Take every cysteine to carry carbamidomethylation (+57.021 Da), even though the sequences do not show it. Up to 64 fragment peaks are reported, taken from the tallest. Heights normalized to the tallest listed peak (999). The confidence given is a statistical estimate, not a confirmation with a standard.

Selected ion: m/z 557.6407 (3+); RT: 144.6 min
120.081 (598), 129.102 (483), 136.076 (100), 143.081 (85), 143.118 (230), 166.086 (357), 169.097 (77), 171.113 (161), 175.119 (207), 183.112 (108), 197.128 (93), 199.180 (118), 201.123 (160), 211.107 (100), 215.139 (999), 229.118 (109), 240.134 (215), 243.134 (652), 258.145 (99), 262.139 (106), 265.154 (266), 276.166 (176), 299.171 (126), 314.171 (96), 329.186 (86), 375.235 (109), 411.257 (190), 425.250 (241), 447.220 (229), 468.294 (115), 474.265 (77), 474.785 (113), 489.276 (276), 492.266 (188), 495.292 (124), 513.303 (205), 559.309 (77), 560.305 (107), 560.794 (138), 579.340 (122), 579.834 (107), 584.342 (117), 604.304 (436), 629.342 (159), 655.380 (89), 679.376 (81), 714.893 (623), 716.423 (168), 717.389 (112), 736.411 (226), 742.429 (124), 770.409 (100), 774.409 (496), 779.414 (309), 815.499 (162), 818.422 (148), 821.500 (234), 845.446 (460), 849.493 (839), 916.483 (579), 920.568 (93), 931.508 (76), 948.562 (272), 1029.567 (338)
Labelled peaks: 143.081 internal AA | 143.118 internal GL-28 | 171.113 internal GL | 175.119 y1 | 183.112 internal VT-18 | 201.123 internal VT | 215.139 a2 | 229.118 internal LD | 240.134 internal EK-18 | 243.134 b2 | 258.145 internal EK | 276.166 y2 | 314.171 b3 | 375.235 y3 | 489.276 y4 | 579.340 y11^2 | 604.304 y5 | 679.376 y13^2 | 714.893 y14^2 | 717.389 y6 | 770.409 y15-18^2 | 774.409 y7 | 779.414 y15^2 | 845.446 y8 | 916.483 y9 | 1029.567 y10
Candidate: LEAAEKLAAGLDNVTR
Conf.: 0.99
Molecular formula: C71H123N21O25
Theoretical neutral mass: 1669.8999 Da
Error: +0.2 ppm
Matched intensity: 51%
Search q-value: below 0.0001
Neutral mass: 1669.900 Da
Stretches of unproven order: A4-E5

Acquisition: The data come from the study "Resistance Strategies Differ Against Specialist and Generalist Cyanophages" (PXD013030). Conditions of this sample: organism: Synechococcus; treatment: cyanophage infection. The protease used was trypsin. These are HCD spectra acquired on Q Exactive.